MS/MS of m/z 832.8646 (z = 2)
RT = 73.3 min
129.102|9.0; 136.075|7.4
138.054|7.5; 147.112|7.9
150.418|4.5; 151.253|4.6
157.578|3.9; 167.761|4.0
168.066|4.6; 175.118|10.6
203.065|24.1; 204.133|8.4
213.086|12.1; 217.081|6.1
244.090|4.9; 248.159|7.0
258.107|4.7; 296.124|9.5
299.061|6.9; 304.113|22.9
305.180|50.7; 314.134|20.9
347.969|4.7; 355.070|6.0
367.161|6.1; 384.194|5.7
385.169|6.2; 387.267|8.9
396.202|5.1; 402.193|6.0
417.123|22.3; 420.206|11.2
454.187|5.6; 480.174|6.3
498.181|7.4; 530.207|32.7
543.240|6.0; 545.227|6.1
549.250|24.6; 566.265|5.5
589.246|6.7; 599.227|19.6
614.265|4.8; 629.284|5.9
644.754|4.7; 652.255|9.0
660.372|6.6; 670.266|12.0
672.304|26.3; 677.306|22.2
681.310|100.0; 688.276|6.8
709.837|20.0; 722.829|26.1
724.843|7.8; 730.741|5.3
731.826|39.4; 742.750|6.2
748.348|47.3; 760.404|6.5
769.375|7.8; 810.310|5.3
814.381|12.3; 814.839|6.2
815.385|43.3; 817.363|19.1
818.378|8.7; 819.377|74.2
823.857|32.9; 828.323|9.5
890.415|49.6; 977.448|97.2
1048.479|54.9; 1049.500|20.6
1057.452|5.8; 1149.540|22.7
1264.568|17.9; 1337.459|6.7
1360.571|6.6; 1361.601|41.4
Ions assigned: 681.310 = y13^2; 977.448 = y9; 819.377 = y7; 1048.479 = y10; 890.415 = y8; 748.348 = y6; 1361.601 = y13; 731.826 = y14^2; 823.857 = p-H2O^2; 672.304 = y13-H2O^2; 722.829 = y14-H2O^2; 549.250 = y4; 203.065 = b2; 304.113 = b3; 1149.540 = y11; 677.306 = y5; 314.134 = int(DTP); 599.227 = b6-H2O; 1264.568 = y12; 213.086 = int(PD); 670.266 = b7-H2O; 420.206 = y3; 296.124 = int(DTP-H2O); 828.323 = b9-H2O; 129.102 = y1-H2O; 147.112 = y1; 498.181 = b5-H2O; 248.159 = y2; 688.276 = b7; 385.169 = int(PDTA); 217.081 = int(DT); 402.193 = y3-H2O; 543.240 = int(PDTASA); 566.265 = y11-H2O^2; 258.107 = int(QE)
Assignment: SDTPDTASAAAQED[Carbamidomethyl]TK (prob. 50%); alternatively SDTPDTASAAAQEDTK[Carbamidomethyl] (prob. 15%)
The site of the modification is ambiguous.
Observed mass: 1663.715 Da

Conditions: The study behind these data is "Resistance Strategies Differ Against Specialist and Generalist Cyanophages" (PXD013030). Recorded for this sample: organism: Synechococcus; treatment: cyanophage infection. Peptides were generated by digestion with trypsin. Mass spectrometer: Q Exactive. Fragmentation method: HCD.